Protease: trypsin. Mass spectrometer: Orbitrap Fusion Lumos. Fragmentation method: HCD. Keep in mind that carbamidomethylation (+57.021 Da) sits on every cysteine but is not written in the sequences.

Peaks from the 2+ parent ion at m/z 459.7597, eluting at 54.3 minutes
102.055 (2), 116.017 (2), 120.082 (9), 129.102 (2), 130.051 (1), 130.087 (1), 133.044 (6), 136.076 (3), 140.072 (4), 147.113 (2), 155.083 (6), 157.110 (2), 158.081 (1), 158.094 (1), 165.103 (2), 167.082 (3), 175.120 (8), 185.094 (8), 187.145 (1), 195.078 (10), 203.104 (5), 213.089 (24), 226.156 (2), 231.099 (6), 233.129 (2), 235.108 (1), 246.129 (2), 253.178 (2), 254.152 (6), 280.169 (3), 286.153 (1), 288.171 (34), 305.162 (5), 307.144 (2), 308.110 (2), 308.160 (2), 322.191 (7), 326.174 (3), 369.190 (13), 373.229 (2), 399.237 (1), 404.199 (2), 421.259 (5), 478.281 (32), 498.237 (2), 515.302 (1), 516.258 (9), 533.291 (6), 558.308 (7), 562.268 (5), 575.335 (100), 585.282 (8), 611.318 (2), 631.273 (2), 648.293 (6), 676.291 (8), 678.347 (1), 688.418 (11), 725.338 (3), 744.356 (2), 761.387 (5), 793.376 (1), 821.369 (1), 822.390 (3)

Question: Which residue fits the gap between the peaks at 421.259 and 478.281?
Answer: Difference 57.022, in line with glycine (G) (residue mass 57.021).

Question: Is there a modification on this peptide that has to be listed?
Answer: None.

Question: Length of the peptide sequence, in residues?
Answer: 8 amino acid residues.

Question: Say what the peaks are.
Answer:
a1 102.055
F immonium 120.082
internal-PG 155.083
y1-H2O 157.110
y1-NH3 158.094
y1 175.120
a2 203.104
b2-H2O 213.089
b2 231.099
internal-PGV 254.152
y5^2 288.171
y2-NH3 305.162
y2 322.191
b3-H2O 326.174
y3 421.259
y4 478.281
y5-NH3 558.308
y5 575.335
y6 688.418

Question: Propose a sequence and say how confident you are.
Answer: ETLPGVFR - 0.99